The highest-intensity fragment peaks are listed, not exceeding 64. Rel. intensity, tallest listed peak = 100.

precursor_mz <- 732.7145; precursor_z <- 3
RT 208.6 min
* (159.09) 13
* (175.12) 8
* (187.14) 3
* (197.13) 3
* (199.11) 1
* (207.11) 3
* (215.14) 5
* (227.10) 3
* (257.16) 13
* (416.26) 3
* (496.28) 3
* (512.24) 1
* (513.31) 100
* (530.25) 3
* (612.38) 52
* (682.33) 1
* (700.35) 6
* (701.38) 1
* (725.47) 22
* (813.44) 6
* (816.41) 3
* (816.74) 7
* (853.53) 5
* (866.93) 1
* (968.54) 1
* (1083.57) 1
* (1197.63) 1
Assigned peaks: y1 at 175.12; y3 at 416.26; y4 at 513.31; y4++ at 257.16; y5 at 612.38; y6 at 725.47; y7 at 853.53; y8 at 968.54; y9 at 1083.57; y10 at 1197.63; b2 at 215.14; b5 at 530.25; b7 at 700.35; b8 at 813.44; y4-NH3 at 496.28; b2-H2O at 197.13; b5-H2O at 512.24; b7-H2O at 682.33; a2 at 187.14; immonium W at 159.09
Peptide call: ITAEDLGLWNDDQIVPLQR
Conf.: almost certain
Modified residues: none | Mass error: -0.3 ppm | Protein: Xenobiotic reductase (PP_1478, Q88MU0) | Position in protein: 66-84 | Precursor neutral mass: 2195.122 Da | Order taken from the database: I1-T2, A3-D5, L6-G7, L17-Q18

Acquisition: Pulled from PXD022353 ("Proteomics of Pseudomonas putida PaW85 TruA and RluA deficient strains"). The sample was obtained from Pseudomonas putida KT2440. Conditions of this sample: strain: PaW85 (KT2440 isogenic); material: whole cells; genotype: truA deletion; medium: M9 glucose + casamino acids; time: mid-log phase. enzyme=trypsin. Spectra from LTQ Orbitrap XL.